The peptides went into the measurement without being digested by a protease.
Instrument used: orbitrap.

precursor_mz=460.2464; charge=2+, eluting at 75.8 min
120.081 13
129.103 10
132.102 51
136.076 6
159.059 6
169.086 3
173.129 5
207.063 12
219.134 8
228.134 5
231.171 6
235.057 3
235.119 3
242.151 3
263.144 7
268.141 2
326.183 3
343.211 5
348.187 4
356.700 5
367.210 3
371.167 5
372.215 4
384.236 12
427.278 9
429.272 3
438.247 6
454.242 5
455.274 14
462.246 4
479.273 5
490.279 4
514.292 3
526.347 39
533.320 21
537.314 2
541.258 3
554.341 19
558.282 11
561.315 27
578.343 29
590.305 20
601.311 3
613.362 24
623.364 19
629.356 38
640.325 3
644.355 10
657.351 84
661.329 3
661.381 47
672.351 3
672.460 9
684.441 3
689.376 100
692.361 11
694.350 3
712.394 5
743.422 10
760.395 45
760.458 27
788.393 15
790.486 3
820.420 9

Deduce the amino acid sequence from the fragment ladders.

The precursor ion (m/z 460.2464, charge 2+) has a neutral mass of 918.478 Da.

From the C-terminus, the y series, with water plus one proton (19.018) as its origin:
y1 132.102: +113.084 = L/I
y2 263.144: +131.042 = M
y ion 692.361: +429.217 = an unresolved gap
y ion 820.420: +128.059 = Q
Last y ion to MH+: 99.07 = V

Series: b; read from: N-terminus; start: a proton (1.007):
b2 228.134: +227.127 = possibly A + R, or L/I + N, or Q + V (order not shown)
b3 384.236: +156.102 = R
b4 455.274: +71.038 = A
b5 554.341: +99.067 = V
b6 657.351: +103.010 = C
b7 788.393: +131.042 = M
Step from the last b ion to MH+ less water: 113.08 = L/I

Peptide matched to the spectrum: VQRAVCML, computed mass 918.478 Da. The steps do not tell L from I, so the letters chosen there are not shown by the ladders.

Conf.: 99%
Peak identities: 132.102 [y1] | 263.144 [y2] | 692.361 [y6] | 820.420 [y7] | 228.134 [b2] | 384.236 [b3] | 455.274 [b4] | 554.341 [b5] | 657.351 [b6] | 788.393 [b7] | 367.210 [b3-NH3] | 438.247 [b4-NH3] | 219.134 [b4-H2O^2] | 537.314 [b5-NH3] | 640.325 [b6-NH3] | 427.278 [a4] | 526.347 [a5] | 629.356 [a6] | 760.395 [a7]